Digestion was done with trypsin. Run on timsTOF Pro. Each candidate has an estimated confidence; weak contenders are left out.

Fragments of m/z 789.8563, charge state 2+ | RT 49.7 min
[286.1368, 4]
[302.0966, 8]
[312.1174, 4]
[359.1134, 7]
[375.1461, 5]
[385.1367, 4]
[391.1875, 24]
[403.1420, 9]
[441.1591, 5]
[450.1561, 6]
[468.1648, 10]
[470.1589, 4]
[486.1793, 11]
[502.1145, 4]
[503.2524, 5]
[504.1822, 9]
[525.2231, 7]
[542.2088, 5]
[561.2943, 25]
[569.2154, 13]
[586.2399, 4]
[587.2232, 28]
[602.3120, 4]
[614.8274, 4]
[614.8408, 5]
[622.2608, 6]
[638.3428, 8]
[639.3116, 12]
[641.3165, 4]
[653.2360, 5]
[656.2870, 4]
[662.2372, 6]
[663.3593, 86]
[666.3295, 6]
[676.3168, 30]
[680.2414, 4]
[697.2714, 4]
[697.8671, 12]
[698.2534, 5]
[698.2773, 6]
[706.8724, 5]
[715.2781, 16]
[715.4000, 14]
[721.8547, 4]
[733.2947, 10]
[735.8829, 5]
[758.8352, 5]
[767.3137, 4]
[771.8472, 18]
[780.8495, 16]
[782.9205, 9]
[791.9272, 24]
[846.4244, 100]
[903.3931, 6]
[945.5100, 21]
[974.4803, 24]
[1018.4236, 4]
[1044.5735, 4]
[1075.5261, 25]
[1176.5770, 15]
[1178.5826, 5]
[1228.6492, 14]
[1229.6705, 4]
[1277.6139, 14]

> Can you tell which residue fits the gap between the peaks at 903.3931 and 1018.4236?
Taking the difference yields 115.0305, in agreement with aspartate (D), residue mass 115.0269.

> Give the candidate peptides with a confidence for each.
DGETTTQGLDGLSER [99%]

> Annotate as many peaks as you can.
391.1875 is y(3); 561.2943 is y(5); 676.3168 is y(6); 846.4244 is y(8); 974.4803 is y(9); 1075.5261 is y(10); 1176.5770 is y(11); 1277.6139 is y(12); 639.3116 is y(12)^2+; 302.0966 is b(3); 403.1420 is b(4); 504.1822 is b(5); 733.2947 is b(7); 903.3931 is b(9); 1018.4236 is b(10); 385.1367 is b(4)-H2O; 486.1793 is b(5)-H2O; 587.2232 is b(6)-H2O; 715.2781 is b(7)-H2O; 375.1461 is a(4); 780.8495 is p-H2O^2+; 286.1368 is internal-GLD

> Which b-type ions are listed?
b3, b4, b5, b7, b9 and b10.

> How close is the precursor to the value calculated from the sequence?
Taking 789.8657 as the calculated m/z, the error equals -11.9 ppm.